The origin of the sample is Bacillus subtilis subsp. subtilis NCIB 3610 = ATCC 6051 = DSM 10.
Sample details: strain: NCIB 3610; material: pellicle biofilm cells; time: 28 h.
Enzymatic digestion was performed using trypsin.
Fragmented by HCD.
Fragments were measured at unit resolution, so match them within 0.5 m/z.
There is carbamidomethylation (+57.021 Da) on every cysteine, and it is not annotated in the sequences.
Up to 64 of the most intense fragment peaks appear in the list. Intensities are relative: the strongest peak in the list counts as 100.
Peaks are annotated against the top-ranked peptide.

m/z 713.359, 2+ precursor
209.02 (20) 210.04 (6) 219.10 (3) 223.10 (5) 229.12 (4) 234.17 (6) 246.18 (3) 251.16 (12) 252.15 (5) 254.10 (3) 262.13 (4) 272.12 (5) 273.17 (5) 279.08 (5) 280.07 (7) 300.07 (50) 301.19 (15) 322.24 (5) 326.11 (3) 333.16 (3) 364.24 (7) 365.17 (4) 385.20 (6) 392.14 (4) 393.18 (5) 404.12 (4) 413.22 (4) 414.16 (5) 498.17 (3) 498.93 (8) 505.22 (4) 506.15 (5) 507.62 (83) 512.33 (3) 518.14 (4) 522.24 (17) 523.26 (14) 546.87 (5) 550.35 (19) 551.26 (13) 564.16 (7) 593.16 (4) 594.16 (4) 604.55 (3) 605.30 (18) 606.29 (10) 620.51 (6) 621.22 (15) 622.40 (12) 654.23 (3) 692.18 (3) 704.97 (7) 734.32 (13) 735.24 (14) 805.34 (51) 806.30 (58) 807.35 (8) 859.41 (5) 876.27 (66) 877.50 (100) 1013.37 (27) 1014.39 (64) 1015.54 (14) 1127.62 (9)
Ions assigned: y2 +AR at 246.18, y3 +S at 333.16, y4 +A at 404.12, y5 +N at 518.14, y6 +S at 605.30, y7 +E at 734.32, y8 +A at 805.34, y9 +A at 876.27, y10 +H at 1013.37, y10++ at 507.62, b3 +ADL at 300.07, b4 +L at 413.22, b5 +H at 550.35, b6 +A at 621.22, b7 +A at 692.18, y2-NH3 at 229.12, y9-NH3 at 859.41, a3 at 272.12, a4 at 385.20, a5 at 522.24, a6 at 593.16
Candidate sequences:
- ADLLHAAESNASAR (confidence 99%)
Mods: none | Theoretical neutral mass: 1424.7008 Da | Matched intensity: 44% | Bonds covered: 10 of 13 | Protein: GTP cyclohydrolase FolE2 (folE2, P94398) | Location: 219-232 | Neutral mass: 1424.703 Da